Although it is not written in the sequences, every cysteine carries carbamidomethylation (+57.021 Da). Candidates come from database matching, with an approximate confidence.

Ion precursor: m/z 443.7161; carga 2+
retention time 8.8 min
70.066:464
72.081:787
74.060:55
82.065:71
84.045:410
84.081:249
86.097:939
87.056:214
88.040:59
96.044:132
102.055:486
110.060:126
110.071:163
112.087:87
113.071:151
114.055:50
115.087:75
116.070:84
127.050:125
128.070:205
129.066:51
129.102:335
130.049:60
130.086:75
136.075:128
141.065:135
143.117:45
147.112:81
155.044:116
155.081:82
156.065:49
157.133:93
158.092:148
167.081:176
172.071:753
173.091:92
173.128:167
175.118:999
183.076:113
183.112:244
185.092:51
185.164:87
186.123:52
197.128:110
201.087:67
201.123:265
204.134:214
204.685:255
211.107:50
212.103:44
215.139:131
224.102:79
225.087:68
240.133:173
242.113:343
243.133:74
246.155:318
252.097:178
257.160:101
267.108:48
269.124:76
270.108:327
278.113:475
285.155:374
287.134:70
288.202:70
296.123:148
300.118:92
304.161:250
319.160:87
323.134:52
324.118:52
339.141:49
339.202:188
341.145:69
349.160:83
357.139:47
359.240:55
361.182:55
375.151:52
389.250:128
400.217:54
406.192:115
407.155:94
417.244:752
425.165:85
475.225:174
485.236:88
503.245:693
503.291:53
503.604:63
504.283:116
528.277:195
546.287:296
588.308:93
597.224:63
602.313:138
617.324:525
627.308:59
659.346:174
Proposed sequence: [Delta:H(2)C(2)]-ENAELER
Reliability: 80%
Precursor neutral mass: 885.418 Da
Ion assignments: {"175.118": "y1 +R", "304.161": "y2 +E", "417.244": "y3 +L", "546.287": "y4 +E", "617.324": "y5 +A", "156.065": "b1 +[Delta:H(2)C(2)]-E", "270.108": "b2 +N", "341.145": "b3 +A", "158.092": "y1-NH3", "287.134": "y2-NH3", "400.217": "y3-NH3", "528.277": "y4-H2O", "252.097": "b2-H2O", "323.134": "b3-H2O", "324.118": "b3-NH3", "128.070": "a1", "242.113": "a2", "84.045": "Imm-E-H2O", "86.097": "Imm-L/I", "87.056": "Imm-N", "102.055": "Imm-E", "112.087": "Imm-R-NH3"}

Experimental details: Organism: Mus musculus. The sample: treatment: anti-MCCA antibody pull-down. Digestion enzyme: trypsin. Fragmentation by HCD; spectra measured on Q Exactive.